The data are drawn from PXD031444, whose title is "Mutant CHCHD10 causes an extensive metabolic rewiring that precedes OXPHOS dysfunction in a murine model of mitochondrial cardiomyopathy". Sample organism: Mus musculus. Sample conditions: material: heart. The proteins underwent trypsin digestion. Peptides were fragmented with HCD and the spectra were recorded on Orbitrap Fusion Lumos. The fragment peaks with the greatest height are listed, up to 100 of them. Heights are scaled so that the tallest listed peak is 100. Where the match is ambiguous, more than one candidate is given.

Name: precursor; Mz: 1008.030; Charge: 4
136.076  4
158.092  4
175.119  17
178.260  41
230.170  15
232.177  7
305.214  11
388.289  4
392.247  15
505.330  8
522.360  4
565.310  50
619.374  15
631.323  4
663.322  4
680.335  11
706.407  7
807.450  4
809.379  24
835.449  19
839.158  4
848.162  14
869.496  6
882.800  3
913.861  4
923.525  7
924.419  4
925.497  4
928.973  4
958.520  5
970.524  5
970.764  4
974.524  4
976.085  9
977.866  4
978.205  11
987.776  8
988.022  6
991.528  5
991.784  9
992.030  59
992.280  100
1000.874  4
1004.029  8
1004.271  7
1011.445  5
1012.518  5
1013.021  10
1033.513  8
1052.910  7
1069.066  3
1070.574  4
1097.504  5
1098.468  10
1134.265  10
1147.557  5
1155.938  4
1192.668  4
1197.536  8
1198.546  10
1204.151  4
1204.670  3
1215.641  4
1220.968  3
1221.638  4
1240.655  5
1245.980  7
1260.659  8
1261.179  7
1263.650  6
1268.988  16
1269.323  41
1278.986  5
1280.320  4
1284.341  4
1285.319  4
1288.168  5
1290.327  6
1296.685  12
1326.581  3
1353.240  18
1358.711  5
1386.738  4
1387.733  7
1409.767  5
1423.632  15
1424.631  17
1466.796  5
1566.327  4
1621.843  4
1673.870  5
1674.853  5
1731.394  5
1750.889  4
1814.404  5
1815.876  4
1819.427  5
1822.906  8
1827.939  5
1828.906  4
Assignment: [TMTpro]-SLNSEM[Oxidation]DNILAN[Deamidated]LRLPAK[TMTpro]PEVSSDEDVQYR [85%] or anything else [15%]
Mods: a TMTpro tag on the N-terminus, oxidation on M6, deamidation on N12 and a TMTpro tag on K18
From protein: Trifunctional enzyme subunit alpha, mitochondrial (Hadha, Q8BMS1)
Position in protein: 647-676
Protein's organism: Mus musculus
Measured neutral mass: 4028.091 Da
Order not fixed by the main ion series: M6-D7, N12-R14, P16-K18, V27-Y29
Assigned peaks: 992.280: p-CH4SO^4+ 13C | 992.030: p-CH4SO^4+ | 565.310: y4 | 809.379: y6 | 835.449: b5 | 1353.240: y21^2+ | 1424.631: y12 13C | 175.119: y1 | 392.247: b1 | 1423.632: y12 | 619.374: b3 | 1296.685: y20^2+ | 305.214: whole tag | 680.335: y5 | 978.205: y23^3+ | 1098.468: y9 | 1013.021: y15^2+ 13C | 1198.546: y10 13C | 1033.513: b7-CH4SO | 1197.536: y10 | 505.330: b2 | 1261.179: y19^2+ | 706.407: b4 | 869.496: b18^3+ | 1288.168: y20-NH3^2+ | 1012.518: y15^2+ | 1147.557: b8-CH4SO | 1819.427: y29^2+ | 1409.767: y22^2+ | 1466.796: y23^2+ | 1011.445: y8 | 1097.504: b7 | 977.866: b21^3+ | 663.322: y5-NH3 | 158.092: y1-NH3 | 136.076: Imm-Y | 924.419: y7 | 807.450: a5 | 1326.581: y11 | 1069.066: y16^2+